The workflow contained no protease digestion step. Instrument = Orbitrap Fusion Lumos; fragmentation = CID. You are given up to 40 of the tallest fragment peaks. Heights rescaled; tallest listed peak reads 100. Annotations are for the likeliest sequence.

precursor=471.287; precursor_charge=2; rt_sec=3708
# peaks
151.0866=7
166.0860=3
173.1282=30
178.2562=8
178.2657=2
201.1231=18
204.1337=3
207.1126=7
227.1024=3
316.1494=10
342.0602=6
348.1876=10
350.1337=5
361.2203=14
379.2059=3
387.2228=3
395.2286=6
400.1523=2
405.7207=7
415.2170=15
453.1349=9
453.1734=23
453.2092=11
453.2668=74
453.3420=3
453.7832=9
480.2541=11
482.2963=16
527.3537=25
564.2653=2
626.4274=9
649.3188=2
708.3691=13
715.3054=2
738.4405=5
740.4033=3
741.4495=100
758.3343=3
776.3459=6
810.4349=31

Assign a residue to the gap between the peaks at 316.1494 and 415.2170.
Delta = 99.0676; match: valine (V) (residue mass 99.0684).

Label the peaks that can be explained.
- y7, 741.4495
- a2, 173.1282
- y5, 527.3537
- b2, 201.1231
- b4, 415.2170
- b3, 316.1494
- y6, 626.4274
- b7, 738.4405
- y2, 204.1337
- a4, 387.2228

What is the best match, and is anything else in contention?
* SLDVPLIGK - 0.99

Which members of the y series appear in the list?
y2, y5, y6 and y7.